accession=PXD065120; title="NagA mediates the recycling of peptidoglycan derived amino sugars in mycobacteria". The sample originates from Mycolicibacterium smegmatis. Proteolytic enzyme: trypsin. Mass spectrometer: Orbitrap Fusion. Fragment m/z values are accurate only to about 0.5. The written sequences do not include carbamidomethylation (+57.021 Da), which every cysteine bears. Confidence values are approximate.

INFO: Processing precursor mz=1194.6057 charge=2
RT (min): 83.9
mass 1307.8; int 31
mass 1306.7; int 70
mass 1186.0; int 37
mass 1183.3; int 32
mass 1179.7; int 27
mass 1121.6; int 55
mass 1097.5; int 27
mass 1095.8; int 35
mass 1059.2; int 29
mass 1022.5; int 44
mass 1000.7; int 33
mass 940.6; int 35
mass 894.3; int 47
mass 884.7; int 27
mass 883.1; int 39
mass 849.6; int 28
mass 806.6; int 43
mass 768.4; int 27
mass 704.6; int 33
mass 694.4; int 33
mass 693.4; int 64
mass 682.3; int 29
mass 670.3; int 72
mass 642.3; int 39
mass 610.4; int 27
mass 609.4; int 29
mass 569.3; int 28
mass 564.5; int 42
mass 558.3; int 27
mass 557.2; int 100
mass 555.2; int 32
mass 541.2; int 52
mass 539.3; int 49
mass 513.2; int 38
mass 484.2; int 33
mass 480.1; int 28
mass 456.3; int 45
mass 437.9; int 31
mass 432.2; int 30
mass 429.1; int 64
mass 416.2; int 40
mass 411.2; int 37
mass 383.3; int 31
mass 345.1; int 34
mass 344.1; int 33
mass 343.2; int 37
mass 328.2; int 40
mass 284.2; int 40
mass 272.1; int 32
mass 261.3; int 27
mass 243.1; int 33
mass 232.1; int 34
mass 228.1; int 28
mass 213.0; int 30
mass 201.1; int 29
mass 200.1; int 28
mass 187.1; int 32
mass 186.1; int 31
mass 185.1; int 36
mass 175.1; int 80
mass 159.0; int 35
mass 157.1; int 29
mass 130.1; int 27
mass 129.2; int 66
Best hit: TPDDQILALDGKVTLDENAGFR (probable, 90%)
Mods: none
Elemental formula: C103H166N28O37
Intensity explained: 32%
Backbone bonds with an ion: 9 of 21
Protein: Succinate--CoA ligase [ADP-forming] subunit beta (sucC, A0R3M4)
Position in protein: 196-217
Order taken from the database: T1-P2, L7-D10, G11-K12, T14-D16, E17-F21
Fragment ions:
* 175.1 = y1+
* 693.4 = y6+
* 1022.5 = y9+
* 1121.6 = y10+
* 1306.7 = y12+
* 1095.8 = y20++
* 429.1 = b4+
* 557.2 = b5+
* 670.3 = b6+
* 157.1 = y1-H2O+
* 411.2 = b4-H2O+
* 539.3 = b5-H2O+
* 558.3 = b5+ M+1
* 694.4 = y6+ M+1
* 1307.8 = y12+ M+1